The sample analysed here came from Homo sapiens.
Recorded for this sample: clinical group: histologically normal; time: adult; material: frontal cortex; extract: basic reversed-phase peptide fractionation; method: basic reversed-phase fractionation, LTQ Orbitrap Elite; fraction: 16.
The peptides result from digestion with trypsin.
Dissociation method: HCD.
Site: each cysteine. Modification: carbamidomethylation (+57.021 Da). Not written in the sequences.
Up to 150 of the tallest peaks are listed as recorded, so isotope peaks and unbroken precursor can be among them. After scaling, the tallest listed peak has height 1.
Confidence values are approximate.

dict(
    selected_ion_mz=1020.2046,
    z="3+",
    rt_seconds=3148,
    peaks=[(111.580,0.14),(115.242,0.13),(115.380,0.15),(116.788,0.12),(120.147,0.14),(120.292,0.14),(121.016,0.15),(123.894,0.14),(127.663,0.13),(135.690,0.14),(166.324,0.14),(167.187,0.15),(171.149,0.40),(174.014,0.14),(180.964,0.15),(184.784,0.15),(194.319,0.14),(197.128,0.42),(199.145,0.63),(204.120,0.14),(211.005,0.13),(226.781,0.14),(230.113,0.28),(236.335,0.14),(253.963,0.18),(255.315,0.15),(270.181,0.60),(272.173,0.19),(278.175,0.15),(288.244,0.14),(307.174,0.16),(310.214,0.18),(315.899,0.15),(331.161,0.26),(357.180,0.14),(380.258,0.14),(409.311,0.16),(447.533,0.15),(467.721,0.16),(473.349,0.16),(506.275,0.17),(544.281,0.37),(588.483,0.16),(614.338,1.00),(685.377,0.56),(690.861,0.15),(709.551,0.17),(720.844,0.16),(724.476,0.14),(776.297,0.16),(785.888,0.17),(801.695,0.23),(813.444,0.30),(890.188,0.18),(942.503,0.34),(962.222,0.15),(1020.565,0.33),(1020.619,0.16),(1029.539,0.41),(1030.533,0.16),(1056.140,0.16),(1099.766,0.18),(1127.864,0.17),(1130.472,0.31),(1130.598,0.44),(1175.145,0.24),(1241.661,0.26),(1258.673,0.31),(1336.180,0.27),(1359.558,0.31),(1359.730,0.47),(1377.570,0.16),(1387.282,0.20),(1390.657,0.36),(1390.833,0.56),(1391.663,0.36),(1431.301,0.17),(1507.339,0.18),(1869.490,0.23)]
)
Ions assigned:
ion	m/z
y(2)	272.173
b(2)	199.145
b(3)	270.181
a(2)	171.149
Likeliest peptide: VVAVNNIGRGPPSEPVLTQTSEQAPSSAPR (confidence 60%)
Precursor neutral mass: 3057.592 Da